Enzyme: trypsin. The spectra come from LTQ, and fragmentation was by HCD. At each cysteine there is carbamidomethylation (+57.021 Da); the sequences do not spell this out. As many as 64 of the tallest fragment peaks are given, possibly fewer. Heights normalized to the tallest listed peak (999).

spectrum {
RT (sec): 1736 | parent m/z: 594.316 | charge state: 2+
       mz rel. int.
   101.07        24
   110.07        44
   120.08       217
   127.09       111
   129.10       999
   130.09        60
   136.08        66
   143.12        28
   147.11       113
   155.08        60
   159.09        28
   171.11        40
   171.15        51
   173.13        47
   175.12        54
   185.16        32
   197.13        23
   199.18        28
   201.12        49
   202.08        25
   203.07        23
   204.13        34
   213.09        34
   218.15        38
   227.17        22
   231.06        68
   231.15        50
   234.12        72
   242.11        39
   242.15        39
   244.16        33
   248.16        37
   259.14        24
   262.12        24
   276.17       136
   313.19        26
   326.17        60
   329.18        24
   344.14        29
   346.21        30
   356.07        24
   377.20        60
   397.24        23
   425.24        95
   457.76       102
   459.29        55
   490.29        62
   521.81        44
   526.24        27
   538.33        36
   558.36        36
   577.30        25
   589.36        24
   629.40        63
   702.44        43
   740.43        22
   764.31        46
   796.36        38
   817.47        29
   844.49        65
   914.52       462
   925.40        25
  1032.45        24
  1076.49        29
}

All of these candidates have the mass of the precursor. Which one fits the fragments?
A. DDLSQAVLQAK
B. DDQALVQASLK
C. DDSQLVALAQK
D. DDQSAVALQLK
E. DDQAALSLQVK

A: DDLSQAVLQAK. b and y ions matched to peaks: 9 for A, 2 for B, 5 for C, 2 for D and 2 for E.

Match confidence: firm, 99%
Ions assigned:
| m/z | ion |
|---|---|
| 101.07 | immonium Q |
| 129.10 | y1-H2O |
| 130.09 | y1-NH3 |
| 147.11 | y1 |
| 201.12 | y2-NH3 |
| 203.07 | a2 |
| 218.15 | y2 |
| 231.06 | b2 |
| 329.18 | y3-NH3 |
| 344.14 | b3 |
| 346.21 | y3 |
| 459.29 | y4 |
| 558.36 | y5 |
| 629.40 | y6 |
| 740.43 | y7-NH3 |
| 844.49 | y8 |